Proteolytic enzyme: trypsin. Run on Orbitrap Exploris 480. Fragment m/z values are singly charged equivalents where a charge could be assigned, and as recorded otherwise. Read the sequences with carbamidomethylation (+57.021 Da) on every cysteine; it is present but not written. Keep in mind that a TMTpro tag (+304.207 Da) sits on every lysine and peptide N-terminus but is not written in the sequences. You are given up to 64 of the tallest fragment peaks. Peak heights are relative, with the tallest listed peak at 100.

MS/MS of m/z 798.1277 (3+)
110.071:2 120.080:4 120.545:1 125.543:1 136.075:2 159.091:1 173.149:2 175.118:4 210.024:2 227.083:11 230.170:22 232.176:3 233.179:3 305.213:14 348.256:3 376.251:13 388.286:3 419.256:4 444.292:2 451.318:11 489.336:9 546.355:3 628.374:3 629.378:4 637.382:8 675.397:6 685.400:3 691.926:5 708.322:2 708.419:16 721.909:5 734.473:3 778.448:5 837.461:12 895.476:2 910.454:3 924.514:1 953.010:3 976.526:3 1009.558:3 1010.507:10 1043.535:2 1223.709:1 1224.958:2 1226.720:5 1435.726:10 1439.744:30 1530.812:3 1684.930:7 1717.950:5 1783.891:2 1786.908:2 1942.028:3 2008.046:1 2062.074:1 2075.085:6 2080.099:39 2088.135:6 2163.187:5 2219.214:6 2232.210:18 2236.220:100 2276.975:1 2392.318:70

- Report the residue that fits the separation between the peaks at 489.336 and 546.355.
  That is a gap of 57.019, so it matches glycine (G) (residue mass 57.021).

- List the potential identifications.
  1. ALGEYGDKLEAGEK | 0.90

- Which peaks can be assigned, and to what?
  y1 +K 451.318; y3 +GE 637.382; y4 +A 708.419; y5 +E 837.461; y7(2+) +KL 691.926; y10 +YGD 1717.950; b1 +A 376.251; b2 +L 489.336; b3 +G 546.355; b4 +E 675.397; b6 +YG 895.476; b7 +D 1010.507; b8(2+) +K 721.909; b9(2+) +L 778.448; b10 +E 1684.930; b13 +AGE 1942.028; a1 348.256; immonium Y 136.075; tag ion 305.213

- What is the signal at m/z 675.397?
  The ion observed at m/z 675.397 is b4. It represents the first 4 residues (ALGE), charge 1+.

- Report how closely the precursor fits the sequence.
  Calc. m/z 798.1229, error +6.1 ppm.

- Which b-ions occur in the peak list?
  b1, b2, b3, b4, b6, b7, b8, b9, b10 and b13.